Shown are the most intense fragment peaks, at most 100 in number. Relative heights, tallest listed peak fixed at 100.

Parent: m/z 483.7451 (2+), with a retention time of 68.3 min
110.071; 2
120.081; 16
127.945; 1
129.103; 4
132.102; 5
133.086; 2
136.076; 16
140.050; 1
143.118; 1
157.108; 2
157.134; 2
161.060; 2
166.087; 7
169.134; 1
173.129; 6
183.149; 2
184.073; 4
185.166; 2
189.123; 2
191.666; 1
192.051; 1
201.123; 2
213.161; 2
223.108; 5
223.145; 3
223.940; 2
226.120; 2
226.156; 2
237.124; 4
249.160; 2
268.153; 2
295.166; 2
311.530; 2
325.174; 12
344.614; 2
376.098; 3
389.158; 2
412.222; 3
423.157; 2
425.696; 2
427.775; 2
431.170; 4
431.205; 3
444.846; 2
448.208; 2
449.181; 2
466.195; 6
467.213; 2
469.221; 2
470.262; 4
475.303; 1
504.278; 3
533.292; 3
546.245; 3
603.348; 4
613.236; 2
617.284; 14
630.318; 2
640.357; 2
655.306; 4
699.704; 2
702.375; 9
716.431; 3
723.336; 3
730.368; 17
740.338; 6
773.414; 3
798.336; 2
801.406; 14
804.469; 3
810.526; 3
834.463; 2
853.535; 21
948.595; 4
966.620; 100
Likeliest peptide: RSMNGALAF
P(correct): 0.99
Close rivals: none close
Formula: C41H67N13O12S
Theoretical neutral mass: 965.4753 Da
Precursor mass error: +0.4 ppm
Matched intensity: 22%
Taxon: Homo sapiens
Stretches of unproven order: R1-G5
Ion assignments: 120.081 -> imm. F | 166.087 -> y1 | 237.124 -> y2 | 546.245 -> b5 | 617.284 -> b6 | 702.375 -> a7 | 730.368 -> b7 | 773.414 -> a8 | 801.406 -> b8

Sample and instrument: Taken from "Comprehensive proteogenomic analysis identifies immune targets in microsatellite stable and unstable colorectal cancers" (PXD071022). Species sampled: Homo sapiens. Sample conditions: material: primary tumor tissue (colon); clinical group: mucinous adenocarcinoma; extract: HLA class I peptides (W6/32 immunoprecipitation). The peptides under study were measured in the absence of a protease digestion step. The data come from Orbitrap Ascend.